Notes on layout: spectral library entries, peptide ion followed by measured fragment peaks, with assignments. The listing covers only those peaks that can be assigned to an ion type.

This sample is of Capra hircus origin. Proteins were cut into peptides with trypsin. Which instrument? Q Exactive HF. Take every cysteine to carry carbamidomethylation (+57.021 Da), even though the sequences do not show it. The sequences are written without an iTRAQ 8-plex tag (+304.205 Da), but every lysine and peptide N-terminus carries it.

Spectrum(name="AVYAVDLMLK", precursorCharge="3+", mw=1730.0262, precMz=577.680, mzs=[104.053, 136.076, 143.119, 171.113, 201.123, 215.103, 229.119, 245.128, 282.704, 305.210, 348.251, 376.246, 447.319, 451.314, 475.314, 564.398, 610.380, 638.377, 681.418, 695.444, 709.413, 808.487, 923.511, 1036.574], intensities=[35.0, 60.3, 4.6, 8.9, 11.9, 9.9, 8.9, 3.0, 2.8, 17.2, 4.8, 78.8, 12.6, 80.9, 100.0, 50.9, 9.3, 80.1, 5.2, 18.2, 66.2, 15.3, 75.7, 6.2], ann=["immonium M", "immonium Y", "int. AV-CO", "int. AV", "int. DL-CO", "int. VD", "int. DL", "int. LM", "y(2) 2+", "cleaved tag", "a(1)", "b(1)", "a(2)", "y(1)", "b(2)", "y(2)", "a(3)", "b(3)", "a(4)", "y(3)", "b(4)", "b(5)", "b(6)", "b(7)"])
P(correct): 99%